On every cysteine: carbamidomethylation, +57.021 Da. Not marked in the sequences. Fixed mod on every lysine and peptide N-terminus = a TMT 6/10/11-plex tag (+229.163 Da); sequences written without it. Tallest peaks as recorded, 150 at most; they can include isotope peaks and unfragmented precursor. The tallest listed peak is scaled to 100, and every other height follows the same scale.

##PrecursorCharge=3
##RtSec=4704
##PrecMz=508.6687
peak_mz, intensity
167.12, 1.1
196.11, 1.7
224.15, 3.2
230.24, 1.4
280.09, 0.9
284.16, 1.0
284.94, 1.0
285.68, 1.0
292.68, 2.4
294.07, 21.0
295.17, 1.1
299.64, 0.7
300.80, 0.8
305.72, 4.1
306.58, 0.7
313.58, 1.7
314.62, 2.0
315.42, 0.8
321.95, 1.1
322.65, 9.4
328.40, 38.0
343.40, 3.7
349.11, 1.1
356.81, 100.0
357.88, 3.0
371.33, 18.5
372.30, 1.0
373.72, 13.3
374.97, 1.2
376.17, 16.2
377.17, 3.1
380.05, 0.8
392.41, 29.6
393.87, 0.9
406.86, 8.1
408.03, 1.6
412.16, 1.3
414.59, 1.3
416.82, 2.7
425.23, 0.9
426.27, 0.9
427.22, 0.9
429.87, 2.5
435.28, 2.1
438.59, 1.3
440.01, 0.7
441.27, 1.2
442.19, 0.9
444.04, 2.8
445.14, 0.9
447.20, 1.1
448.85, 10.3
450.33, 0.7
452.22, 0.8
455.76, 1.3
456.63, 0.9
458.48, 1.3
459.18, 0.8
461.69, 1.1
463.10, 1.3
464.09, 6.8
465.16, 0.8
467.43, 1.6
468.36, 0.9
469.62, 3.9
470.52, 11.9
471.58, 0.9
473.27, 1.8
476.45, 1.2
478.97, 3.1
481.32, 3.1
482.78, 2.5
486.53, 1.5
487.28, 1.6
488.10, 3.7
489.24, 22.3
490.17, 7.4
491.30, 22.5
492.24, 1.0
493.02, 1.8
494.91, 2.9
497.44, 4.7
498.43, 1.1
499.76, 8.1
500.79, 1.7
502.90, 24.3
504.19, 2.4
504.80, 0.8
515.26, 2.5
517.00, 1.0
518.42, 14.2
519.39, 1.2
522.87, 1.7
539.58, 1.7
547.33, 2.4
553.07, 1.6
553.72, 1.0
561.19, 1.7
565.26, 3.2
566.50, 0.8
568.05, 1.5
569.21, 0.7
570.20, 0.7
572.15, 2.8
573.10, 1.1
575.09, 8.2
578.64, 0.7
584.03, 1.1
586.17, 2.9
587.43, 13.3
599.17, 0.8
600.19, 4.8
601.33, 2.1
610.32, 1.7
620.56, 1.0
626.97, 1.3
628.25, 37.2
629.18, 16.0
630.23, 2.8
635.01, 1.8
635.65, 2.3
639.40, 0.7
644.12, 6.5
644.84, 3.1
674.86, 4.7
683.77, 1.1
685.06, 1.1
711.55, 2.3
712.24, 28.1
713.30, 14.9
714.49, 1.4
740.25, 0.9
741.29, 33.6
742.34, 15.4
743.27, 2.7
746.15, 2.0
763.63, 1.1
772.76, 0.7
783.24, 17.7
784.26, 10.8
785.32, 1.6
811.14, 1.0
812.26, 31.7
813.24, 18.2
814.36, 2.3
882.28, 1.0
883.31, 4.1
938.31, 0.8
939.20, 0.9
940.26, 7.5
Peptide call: ALTLIAGS(-18.01)PLK (probable, 90%)
Modifications: dehydration on S8 | Precursor error: -0.6 ppm | Explained intensity: 61% | Cleavages seen: 8 of 10 | Source protein: Cullin-associated NEDD8-dissociated protein 1 (Cand1, Q6ZQ38) | Protein positions: 631-641
Labelled peaks: 376.17 y1 | 489.24 y2 | 586.17 y3 | 328.40 y4++ | 712.24 y5 | 356.81 y5++ | 783.24 y6 | 392.41 y6++ | 448.85 y7++ | 515.26 b3 | 628.25 b4 | 741.29 b5 | 371.33 b5++ | 812.26 b6 | 406.86 b6++ | 435.28 b7++ | 469.62 b8++ | 518.42 b9++ | 575.09 b10++ | 377.17 y1 iso1 | 490.17 y2 iso1 | 629.18 b4 iso1 | 713.30 y5 iso1 | 742.34 b5 iso1 | 784.26 y6 iso1 | 813.24 b6 iso1

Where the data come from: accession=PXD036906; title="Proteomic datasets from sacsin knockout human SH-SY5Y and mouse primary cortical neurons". Sample source (organism): Mus musculus. Lysates acetone precipitated, reduced, alkylated, trypsin digested, TMT labelled and mixed, high pH reversed-phase fractionated into 24 concatenated fractions; nanoLC C18 on Orbitrap Fusion Lumos in SPS-MS3 mode. The peptides come from proteins digested with trypsin. The spectra were recorded with CID fragmentation. The fragment scans are low resolution (about ±0.5 m/z).